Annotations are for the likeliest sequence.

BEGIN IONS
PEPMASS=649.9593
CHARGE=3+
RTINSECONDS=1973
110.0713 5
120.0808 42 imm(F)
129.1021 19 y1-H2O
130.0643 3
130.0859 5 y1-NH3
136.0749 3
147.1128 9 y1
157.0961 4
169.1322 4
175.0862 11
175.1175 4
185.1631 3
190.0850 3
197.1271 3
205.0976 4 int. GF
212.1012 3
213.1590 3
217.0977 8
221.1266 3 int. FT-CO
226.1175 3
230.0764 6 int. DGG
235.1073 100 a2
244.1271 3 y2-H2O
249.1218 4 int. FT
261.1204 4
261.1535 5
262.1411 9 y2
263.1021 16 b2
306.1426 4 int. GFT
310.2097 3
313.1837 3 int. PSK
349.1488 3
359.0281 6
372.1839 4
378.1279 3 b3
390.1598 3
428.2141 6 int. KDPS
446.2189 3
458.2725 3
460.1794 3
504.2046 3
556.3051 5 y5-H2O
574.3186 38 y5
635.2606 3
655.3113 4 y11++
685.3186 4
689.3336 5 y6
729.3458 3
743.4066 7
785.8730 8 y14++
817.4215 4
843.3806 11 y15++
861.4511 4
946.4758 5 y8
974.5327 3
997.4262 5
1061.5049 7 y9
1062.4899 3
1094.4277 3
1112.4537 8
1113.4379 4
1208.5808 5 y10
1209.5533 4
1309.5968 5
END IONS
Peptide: DFDGGFTFDEKDPSKDK (0.99)
Calculated mass: 1946.8534 Da
Precursor mass error: +1.4 ppm
Bond coverage: 10 of 16
Measured neutral mass: 1946.856 Da
Order taken from the database: D1-F2, G4-F6, E10-K11, P13-K15

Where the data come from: Digestion of the proteins employed trypsin. MS instrument: Q Exactive | fragmentation: HCD.